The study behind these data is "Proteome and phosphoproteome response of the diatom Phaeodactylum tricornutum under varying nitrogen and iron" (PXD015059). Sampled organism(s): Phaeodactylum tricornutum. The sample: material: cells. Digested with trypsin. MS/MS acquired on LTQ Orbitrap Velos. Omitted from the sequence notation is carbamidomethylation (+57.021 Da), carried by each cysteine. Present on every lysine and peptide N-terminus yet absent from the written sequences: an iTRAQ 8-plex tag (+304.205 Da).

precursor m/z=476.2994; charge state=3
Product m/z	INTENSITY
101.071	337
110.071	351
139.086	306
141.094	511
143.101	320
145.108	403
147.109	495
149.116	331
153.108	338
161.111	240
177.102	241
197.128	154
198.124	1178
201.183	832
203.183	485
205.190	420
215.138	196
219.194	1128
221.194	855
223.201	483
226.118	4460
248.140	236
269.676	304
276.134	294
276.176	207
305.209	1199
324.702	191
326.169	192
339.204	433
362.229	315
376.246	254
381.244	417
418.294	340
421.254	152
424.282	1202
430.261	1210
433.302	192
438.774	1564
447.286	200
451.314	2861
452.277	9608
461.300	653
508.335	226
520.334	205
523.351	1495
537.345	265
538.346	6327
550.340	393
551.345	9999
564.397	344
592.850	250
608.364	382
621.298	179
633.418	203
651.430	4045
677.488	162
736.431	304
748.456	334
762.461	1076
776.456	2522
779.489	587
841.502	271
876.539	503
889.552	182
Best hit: FVPQLSK
Reliability: 99%
Error: -2.9 ppm
Share of listed intensity explained: 78%
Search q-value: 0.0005
Source protein: SUF system FeS cluster assembly SufBD core domain-containing protein (PTTT1_LOCUS32182, A0A8J9X561)
Protein positions: 235-241
Order not fixed by the main ion series: none
Fragment assignments: 101.071 Imm-Q; 197.128 internal VP; 198.124 internal PQ-CO; 226.118 internal PQ; 269.676 y2++; 305.209 intact tag; 381.244 y4-H2O++; 424.282 a1; 430.261 y5-NH3++; 433.302 y1-H2O; 438.774 y5++; 451.314 y1; 452.277 b1; 520.334 y2-H2O; 523.351 a2; 538.346 y2; 551.345 b2; 633.418 y3-H2O; 651.430 y3; 748.456 a4; 762.461 y4-NH3; 776.456 b4; 779.489 y4; 876.539 y5